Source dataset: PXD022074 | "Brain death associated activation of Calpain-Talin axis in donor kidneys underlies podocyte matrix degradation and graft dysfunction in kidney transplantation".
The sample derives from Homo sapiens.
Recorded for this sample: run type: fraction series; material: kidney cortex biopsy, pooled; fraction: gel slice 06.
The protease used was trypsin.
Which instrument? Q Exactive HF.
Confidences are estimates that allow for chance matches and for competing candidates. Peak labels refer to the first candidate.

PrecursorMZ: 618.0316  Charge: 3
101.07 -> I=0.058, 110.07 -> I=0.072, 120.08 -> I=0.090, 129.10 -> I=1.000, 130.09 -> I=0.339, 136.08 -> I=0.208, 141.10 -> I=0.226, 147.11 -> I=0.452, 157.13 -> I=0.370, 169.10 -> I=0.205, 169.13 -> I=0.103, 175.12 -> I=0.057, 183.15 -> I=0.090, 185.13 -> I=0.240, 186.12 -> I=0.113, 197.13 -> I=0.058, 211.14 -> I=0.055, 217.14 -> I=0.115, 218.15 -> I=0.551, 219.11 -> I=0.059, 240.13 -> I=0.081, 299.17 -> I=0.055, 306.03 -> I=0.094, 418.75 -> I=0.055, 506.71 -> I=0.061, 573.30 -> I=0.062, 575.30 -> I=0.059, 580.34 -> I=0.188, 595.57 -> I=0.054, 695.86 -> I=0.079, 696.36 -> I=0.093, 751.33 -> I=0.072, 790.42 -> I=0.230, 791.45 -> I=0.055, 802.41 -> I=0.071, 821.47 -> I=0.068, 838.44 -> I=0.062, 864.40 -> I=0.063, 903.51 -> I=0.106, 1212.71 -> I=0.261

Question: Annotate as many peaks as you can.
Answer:
147.11,y1+
218.15,y2+
575.30,y5+
790.42,y7+
903.51,y8+
1212.71,y11+
821.47,y15++
580.34,y16+++
211.14,b2+
418.75,b8++
129.10,y1-H2O+
130.09,y1-NH3+
183.15,a2+

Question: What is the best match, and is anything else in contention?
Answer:
#1 LPATEKPVLLSKDIEAK | 0.99